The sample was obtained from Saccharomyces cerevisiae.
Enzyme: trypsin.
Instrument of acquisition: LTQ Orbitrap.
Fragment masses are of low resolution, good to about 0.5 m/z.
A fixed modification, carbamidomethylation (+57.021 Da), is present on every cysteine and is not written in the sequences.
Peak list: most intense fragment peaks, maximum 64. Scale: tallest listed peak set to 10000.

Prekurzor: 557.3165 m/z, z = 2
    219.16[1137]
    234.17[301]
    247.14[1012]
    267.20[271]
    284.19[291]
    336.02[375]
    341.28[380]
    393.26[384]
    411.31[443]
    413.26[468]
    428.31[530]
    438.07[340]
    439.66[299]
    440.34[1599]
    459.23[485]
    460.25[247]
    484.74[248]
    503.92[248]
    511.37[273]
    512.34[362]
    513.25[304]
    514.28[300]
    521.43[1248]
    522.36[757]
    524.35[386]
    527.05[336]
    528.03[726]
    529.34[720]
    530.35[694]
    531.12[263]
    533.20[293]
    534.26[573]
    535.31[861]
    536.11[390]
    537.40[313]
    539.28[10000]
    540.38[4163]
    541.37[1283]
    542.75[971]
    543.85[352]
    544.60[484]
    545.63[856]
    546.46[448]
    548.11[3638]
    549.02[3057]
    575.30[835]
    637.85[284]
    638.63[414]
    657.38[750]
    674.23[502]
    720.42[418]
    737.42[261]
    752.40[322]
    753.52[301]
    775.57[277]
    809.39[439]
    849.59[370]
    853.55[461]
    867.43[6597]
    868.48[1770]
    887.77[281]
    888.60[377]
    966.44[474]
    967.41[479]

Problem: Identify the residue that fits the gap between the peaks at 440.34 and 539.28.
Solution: The step is 98.94; valine (V) has residue mass 99.07 and matches it.

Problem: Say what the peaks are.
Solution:
y4+ 440.34
y5+ 539.28
y7+ 752.40
y8+ 867.43
y9+ 966.44
b2+ 247.14
b5+ 575.30
b6+ 674.23
b4-NH3+ 459.23
b6-NH3+ 657.38
a2+ 219.16
precursor-H2O++ 548.11
y5+ iso1 540.38
y8+ iso1 868.48

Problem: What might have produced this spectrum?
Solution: FVDNVVSLSK(+6.02)
Est. probability: 99%

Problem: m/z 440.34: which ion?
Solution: The m/z 440.34 peak is y4+, meaning the last 4 residues (SLSK), charge 1+.

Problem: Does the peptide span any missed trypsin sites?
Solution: None present.